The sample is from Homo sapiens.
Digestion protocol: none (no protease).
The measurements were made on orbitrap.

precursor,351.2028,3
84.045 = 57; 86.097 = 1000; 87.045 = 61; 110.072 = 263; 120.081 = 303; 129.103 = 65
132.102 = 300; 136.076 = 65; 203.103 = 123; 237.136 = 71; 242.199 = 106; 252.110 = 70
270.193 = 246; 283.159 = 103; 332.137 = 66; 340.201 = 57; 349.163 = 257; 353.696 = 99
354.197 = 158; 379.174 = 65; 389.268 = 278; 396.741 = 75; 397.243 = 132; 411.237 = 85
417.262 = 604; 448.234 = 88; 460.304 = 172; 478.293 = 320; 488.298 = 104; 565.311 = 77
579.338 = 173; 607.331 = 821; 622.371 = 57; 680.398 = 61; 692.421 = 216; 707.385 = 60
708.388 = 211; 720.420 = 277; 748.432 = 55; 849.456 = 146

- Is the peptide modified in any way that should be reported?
  No, nothing to report.

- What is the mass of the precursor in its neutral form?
  The neutral mass is 1050.587 Da, from (m/z − 1.00728) × 3.

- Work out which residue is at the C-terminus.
  Leucine or isoleucine, i.e. L/I.

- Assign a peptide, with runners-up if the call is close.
  RLAHEIEAL
Confidence: 0.99
Competing matches: none found

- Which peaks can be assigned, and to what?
  84.045 immonium E-H2O | 86.097 immonium L/I | 110.072 immonium H | 132.102 y1 | 242.199 a2 | 270.193 b2 | 478.293 b4 | 579.338 a5 | 607.331 b5 | 692.421 a6 | 720.420 b6 | 849.456 b7